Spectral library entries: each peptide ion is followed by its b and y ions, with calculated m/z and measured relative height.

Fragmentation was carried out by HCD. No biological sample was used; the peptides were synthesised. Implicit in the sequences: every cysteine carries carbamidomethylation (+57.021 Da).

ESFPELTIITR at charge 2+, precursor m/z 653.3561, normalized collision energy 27
175.119	7	y1
217.082	10	b2
276.167	7	y2
364.150	3	b3
389.251	7	y3
471.785	100	y8^2+
502.335	11	y4
545.319	28	y9^2+
603.382	26	y5
716.466	22	y6
845.509	13	y7
942.562	99	y8
1089.630	6	y9

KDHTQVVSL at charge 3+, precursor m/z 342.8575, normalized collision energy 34
110.071	16	immonium H
132.102	100	y1
219.134	35	y2
241.622	9	b4^2+
244.129	5	b2
305.651	42	b5^2+
355.185	42	b6^2+
381.188	10	b3
404.719	4	b7^2+
448.235	3	b8^2+
482.236	5	b4
610.294	31	b5
709.363	28	b6
808.431	2	b7

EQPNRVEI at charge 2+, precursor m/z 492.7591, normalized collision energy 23
132.102	11	y1
258.108	28	b2
261.145	4	y2
360.213	2	y3
364.208	40	y6^2+
427.212	6	b7^2+
516.314	2	y4
630.357	2	y5
724.374	3	b6
727.410	100	y6
853.416	4	b7

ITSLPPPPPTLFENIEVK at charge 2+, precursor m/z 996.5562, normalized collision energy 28
215.139	2	b2
246.181	2	y2
302.171	4	b3
415.255	2	b4
512.308	1	b5
595.327	1	y10^2+
643.853	6	y11^2+
692.380	33	y12^2+
740.906	17	y13^2+
789.432	100	y14^2+
1189.646	2	y10
1286.699	4	y11
1383.752	11	y12
1480.805	15	y13
1577.857	18	y14

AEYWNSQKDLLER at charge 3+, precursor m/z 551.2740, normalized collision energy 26
175.119	3	y1
201.087	31	b2
304.162	2	y2
364.150	3	b3
387.229	2	y6^2+
417.246	5	y3
494.775	5	y8^2+
530.330	4	y4
551.796	24	y9^2+
644.836	33	y10^2+
726.367	100	y11^2+
773.452	2	y6
790.889	10	y12^2+
988.542	2	y8
1102.585	2	y9

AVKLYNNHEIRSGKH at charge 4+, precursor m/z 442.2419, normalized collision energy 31
156.077	100	y1
171.113	12	b2
299.208	1	b3
321.842	3	y8^3+
349.209	11	y6^2+
359.856	1	y9^3+
397.871	3	y10^3+
412.292	4	b4
413.730	8	y7^2+
452.225	7	y11^3+
470.754	2	b8^2+
475.925	1	b12^3+
482.260	12	y8^2+
489.920	16	y12^3+
532.618	40	y13^3+
535.275	2	b9^2+
537.630	4	b14^3+
539.281	6	y9^2+
565.641	3	y14^3+
575.355	1	b5
584.326	2	y5
596.302	13	y10^2+
677.834	21	y11^2+
689.398	2	b6
697.410	4	y6
713.383	4	b12^2+
734.376	13	y12^2+
826.453	4	y7
963.512	1	y8

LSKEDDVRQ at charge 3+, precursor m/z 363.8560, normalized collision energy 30
147.076	6	y1
201.123	2	b2
303.178	15	y2
402.246	64	y3
445.222	24	y7^2+
488.738	43	y8^2+
517.273	20	y4
632.300	35	y5
761.342	100	y6

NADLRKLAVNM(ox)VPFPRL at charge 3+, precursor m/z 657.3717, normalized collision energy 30
132.102	1	y1
186.087	8	b2
301.114	3	b3
315.192	9	y5^2+
385.256	6	y3
406.243	2	b7^2+
441.761	2	b8^2+
491.296	2	b9^2+
532.324	4	y4
548.317	2	b10^2+
570.299	2	b5
621.835	8	b11^2+
629.377	100	y5
671.369	6	b12^2+
698.394	2	b6
728.445	9	y6
811.478	4	b7
835.500	2	y14^2+
875.481	3	y7
882.516	4	b8
893.014	2	y15^2+
981.584	4	b9
989.524	4	y8
1095.627	1	b10

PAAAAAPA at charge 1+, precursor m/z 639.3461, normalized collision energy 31
169.097	46	b2
187.108	21	y2
240.134	67	b3
258.145	24	y3
311.171	77	b4
329.182	100	y4
382.208	22	b5
400.219	30	y5

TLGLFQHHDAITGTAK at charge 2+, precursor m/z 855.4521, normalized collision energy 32
147.113	34	y1
215.139	43	b2
218.150	44	y2
272.160	100	b3
319.198	20	y3
376.219	46	y4
385.245	26	b4
457.241	6	y9^2+
467.748	2	b8^2+
477.267	82	y5
525.262	10	b9^2+
525.770	25	y10^2+
532.313	7	b5
560.780	53	b10^2+
589.799	6	y11^2+
590.351	16	y6
617.322	26	b11^2+
660.372	6	b6
661.388	38	y7
663.333	47	y12^2+
667.846	7	b12^2+
696.357	22	b13^2+
719.875	21	y13^2+
746.881	13	b14^2+
748.386	96	y14^2+
776.415	48	y8
782.399	10	b15^2+
797.430	32	b7
804.928	18	y15^2+
913.474	97	y9
934.489	19	b8
1049.516	35	b9
1050.533	93	y10
1120.553	49	b10
1178.591	25	y11
1233.637	42	b11
1325.660	41	y12
1334.685	9	b12
1391.707	9	b13
1438.744	3	y13
1492.754	6	b14
1495.765	18	y14
1563.791	5	b15